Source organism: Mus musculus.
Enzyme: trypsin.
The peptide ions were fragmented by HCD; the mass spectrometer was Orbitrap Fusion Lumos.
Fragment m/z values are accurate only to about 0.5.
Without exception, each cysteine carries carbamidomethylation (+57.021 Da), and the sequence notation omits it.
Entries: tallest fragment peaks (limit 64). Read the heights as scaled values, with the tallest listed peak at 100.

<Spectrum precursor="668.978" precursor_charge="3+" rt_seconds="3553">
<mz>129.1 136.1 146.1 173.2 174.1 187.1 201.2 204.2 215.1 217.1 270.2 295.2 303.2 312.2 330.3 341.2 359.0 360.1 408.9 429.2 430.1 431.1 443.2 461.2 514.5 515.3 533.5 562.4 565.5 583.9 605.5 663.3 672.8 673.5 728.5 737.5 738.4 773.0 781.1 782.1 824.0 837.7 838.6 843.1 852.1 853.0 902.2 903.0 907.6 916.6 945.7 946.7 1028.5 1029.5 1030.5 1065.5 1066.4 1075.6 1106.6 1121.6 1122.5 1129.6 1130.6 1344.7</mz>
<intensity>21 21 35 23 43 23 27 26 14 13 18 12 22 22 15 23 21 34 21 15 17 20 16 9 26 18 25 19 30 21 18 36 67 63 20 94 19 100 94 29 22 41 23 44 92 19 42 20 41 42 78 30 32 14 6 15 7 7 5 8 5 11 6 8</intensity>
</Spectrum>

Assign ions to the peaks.
204.2: y(2)
408.9: y(7)++
1028.5: y(9)
1129.6: y(10)
565.5: y(10)++
1344.7: y(12)
672.8: y(12)++
737.5: y(13)++
773.0: y(14)++
852.1: y(16)++
916.6: y(17)++
174.1: b(1)
303.2: b(2)
360.1: b(3)
461.2: b(4)
129.1: y(1)-H2O
187.1: y(2)-NH3
728.5: y(13)-H2O++
146.1: a(1)
443.2: b(4)-H2O or y(12)-H2O+++
663.3: p-H2O+++
1029.5: y(9) 13C
1130.6: y(10) 13C

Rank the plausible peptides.
[Acetyl]-MEGTAESQTPDLRDVEGK
How sure: confident, 99%

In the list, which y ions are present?
y2, y7, y9, y10, y12, y13, y14, y16 and y17.

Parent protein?
Leucine rich adaptor protein 1 (Lurap1, Q9D6I9), residues 1 to 18.

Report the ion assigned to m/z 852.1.
mz=852.1; ion=y(16)++; description=the last 16 residues (GTAESQTPDLRDVEGK), charge 2+